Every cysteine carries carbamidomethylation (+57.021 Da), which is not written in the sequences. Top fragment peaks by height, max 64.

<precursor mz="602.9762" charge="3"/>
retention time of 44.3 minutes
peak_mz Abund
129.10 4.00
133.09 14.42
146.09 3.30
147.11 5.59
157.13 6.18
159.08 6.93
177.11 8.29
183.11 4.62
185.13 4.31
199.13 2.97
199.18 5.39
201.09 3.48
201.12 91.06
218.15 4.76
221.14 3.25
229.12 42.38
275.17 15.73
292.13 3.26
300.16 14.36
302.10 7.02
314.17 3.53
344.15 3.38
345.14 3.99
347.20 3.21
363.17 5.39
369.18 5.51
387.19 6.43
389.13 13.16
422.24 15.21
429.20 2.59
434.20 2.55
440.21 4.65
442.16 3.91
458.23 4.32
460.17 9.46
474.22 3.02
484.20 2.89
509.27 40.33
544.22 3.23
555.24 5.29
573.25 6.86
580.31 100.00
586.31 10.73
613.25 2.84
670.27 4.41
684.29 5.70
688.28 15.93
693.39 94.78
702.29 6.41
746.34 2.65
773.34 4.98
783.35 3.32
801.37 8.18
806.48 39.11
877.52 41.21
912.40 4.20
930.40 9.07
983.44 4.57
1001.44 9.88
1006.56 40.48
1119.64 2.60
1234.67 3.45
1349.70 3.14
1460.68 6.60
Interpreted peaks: 147.11 is y1 +K, 218.15 is y2 +A, 275.17 is y3 +G, 422.24 is y4 +F, 509.27 is y5 +S, 580.31 is y6 +A, 693.39 is y7 +I, 347.20 is y7++, 806.48 is y8 +L, 877.52 is y9 +A, 1006.56 is y10 +E, 1119.64 is y11 +I, 1234.67 is y12 +D, 1349.70 is y13 +D, 229.12 is b2 +DL, 300.16 is b3 +A, 387.19 is b4 +S, 458.23 is b5 +A, 573.25 is b6 +D, 688.28 is b7 +D, 801.37 is b8 +I, 930.40 is b9 +E, 1001.44 is b10 +A, 129.10 is y1-H2O, 369.18 is b4-H2O, 440.21 is b5-H2O, 555.24 is b6-H2O, 670.27 is b7-H2O, 783.35 is b8-H2O, 912.40 is b9-H2O, 983.44 is b10-H2O, 201.12 is a2, 157.13 is int LA-CO, 159.08 is int AS, 185.13 is int LA, 201.09 is int EA, 292.13 is int SFG, 302.10 is int ADD, 314.17 is int IEA, 344.15 is int DDI, 363.17 is int ASFG, 389.13 is int SADD, 429.20 is int DIEA
Candidates, best first:
* DLASADDIEALIASFGAK	99%
PTMs: none | Molecular formula: C79H127N19O29 | Calculated mass: 1805.9047 Da | Explained intensity: 87% | Backbone bonds with an ion: 16 of 17 | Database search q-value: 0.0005 | Neutral mass: 1805.907 Da

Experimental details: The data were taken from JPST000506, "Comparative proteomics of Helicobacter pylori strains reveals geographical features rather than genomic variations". Experimental condition: organism: Helicobacter pylori. Peptides were generated by digestion with trypsin.